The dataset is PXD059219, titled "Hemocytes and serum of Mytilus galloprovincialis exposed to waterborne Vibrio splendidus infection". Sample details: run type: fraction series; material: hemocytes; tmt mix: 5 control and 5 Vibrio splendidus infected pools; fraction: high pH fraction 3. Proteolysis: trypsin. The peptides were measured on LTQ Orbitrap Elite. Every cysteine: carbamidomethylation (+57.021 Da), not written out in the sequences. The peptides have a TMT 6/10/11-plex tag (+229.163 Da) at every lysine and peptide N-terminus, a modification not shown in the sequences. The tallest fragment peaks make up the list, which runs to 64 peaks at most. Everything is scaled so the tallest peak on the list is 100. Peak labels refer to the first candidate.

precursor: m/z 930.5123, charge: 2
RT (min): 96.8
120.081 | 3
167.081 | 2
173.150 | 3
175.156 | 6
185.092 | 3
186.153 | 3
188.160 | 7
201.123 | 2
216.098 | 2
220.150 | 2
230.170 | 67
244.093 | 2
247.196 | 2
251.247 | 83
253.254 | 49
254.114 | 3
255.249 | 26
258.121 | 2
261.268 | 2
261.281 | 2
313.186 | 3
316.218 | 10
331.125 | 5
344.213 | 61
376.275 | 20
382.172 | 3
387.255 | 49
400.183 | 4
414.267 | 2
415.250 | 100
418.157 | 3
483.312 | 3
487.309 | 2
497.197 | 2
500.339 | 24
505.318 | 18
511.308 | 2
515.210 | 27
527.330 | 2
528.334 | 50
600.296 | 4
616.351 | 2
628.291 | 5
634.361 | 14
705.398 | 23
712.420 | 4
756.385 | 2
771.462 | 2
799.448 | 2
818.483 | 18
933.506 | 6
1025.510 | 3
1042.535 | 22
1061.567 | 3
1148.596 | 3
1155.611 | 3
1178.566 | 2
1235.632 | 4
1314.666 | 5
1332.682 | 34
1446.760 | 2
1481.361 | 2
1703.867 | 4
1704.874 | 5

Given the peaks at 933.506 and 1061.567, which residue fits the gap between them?
gap=128.061; residue=glutamine (Q); residue mass=128.059

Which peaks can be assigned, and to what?
| m/z | ion |
|---|---|
| 376.28 | y1 |
| 505.32 | y2 |
| 634.36 | y3 |
| 705.40 | y4 |
| 818.48 | y5 |
| 933.51 | y6 |
| 1061.57 | y7 |
| 1148.60 | y8 |
| 1235.63 | y9 |
| 1332.68 | y10 |
| 344.21 | b1 |
| 415.25 | b2 |
| 528.33 | b3 |
| 712.42 | b5 |
| 799.45 | b6 |
| 1042.54 | b8 |
| 1155.61 | b9 |
| 487.31 | y2-H2O |
| 616.35 | y3-H2O |
| 1314.67 | y10-H2O |
| 511.31 | b3-NH3 |
| 1025.51 | b8-NH3 |
| 316.22 | a1 |
| 387.26 | a2 |
| 500.34 | a3 |
| 167.08 | int(PS-H2O) |
| 185.09 | int(PS) |
| 216.10 | int(SQ) |
| 244.09 | int(QD) |
| 331.13 | int(SQD) |
| 400.18 | int(PSSQ) |
| 418.16 | int(SSQD) |
| 515.21 | int(PSSQD) |
| 628.29 | int(PSSQDI) |
| 230.17 | cleaved tag |

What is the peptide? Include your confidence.
NALPSSQDIAEEK (confident, 99%)

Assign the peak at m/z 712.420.
The ion b5 accounts for m/z 712.420: the first 5 residues (NALPS), charge 1+.

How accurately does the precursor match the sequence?
Theoretical m/z = 930.5094, thus error = +3.1 ppm.